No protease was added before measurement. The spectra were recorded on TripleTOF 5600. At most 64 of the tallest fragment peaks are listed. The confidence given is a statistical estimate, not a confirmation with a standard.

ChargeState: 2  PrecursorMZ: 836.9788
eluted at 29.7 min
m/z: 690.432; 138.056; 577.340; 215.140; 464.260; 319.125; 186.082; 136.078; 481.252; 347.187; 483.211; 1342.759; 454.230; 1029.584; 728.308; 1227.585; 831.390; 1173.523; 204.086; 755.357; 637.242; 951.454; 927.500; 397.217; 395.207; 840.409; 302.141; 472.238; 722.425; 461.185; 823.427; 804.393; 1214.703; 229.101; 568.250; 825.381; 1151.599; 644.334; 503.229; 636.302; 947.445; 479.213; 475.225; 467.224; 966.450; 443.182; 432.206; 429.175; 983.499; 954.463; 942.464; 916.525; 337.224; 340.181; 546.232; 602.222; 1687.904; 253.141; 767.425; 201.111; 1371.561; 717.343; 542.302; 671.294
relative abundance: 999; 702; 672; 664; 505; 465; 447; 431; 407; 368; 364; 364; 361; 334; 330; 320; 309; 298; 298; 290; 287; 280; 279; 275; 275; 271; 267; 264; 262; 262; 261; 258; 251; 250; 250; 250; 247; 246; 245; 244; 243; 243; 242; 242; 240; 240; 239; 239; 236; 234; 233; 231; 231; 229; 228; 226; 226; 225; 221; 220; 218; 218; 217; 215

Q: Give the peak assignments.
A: 644.33 y6 | 983.50 y9 +PEI | 464.26 b4 | 577.34 b5 +I | 690.43 b6 +I | 916.53 b8 +PE | 1214.70 b11 +INA | 1342.76 b12 +Q

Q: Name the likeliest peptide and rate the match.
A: LVHNIIPEINAQALQ
Conf.: secure, 99%

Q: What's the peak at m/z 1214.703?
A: It is b11 at m/z 1214.703: the first 11 residues (LVHNIIPEINA), charge 1+.